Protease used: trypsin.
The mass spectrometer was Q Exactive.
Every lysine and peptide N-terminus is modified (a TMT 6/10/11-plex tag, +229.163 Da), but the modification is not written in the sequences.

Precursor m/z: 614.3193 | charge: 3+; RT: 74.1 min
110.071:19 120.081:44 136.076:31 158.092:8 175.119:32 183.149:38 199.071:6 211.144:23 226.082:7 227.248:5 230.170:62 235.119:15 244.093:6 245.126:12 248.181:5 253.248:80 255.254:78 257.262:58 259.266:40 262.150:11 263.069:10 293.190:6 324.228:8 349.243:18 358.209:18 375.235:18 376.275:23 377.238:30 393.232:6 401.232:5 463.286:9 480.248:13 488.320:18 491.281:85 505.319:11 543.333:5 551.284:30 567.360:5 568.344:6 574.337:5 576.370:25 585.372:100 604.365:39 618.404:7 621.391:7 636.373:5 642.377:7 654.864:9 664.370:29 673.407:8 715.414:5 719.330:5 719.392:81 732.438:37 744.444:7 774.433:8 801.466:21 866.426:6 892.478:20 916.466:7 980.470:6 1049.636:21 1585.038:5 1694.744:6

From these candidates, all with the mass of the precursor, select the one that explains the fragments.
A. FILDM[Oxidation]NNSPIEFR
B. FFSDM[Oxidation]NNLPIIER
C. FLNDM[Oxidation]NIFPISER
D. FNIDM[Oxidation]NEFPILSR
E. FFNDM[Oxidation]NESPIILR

D, namely FNIDM[Oxidation]NEFPILSR. Match counts for b and y ions: 2 for A, 2 for B, 6 for C, 13 for D and 2 for E.

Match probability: 99%
What each peak is: immonium F 120.081, y1-NH3+ 158.092, y1+ 175.119, int. PI-CO 183.149, int. PI 211.144, int. NE-H2O 226.082, intact tag 230.170, int. NE 244.093, y2-NH3+ 245.126, y2+ 262.150, int. DM[Oxidation] 263.069, y5++ 293.190, int. PIL 324.228, a1+ 349.243, y3-NH3+ 358.209, y3+ 375.235, b1+ 377.238, a2+ 463.286, y4+ 488.320, b2+ 491.281, y5-H2O+ 567.360, y5-NH3+ 568.344, a3+ 576.370, y5+ 585.372, b3+ 604.365, y6-NH3+ 715.414, b4+ 719.392, y6+ 732.438, b5+ 866.426, b6-CH4SO+ 916.466, b6+ 980.470
Probably co-isolated: TVSGVAGPLVILEK (3+, m/z 614.39): y1+ 376.275, y2+ 505.319, b4+ 574.337, y3+ 618.404, b5+ 673.407, b6+ 744.444, b7+ 801.466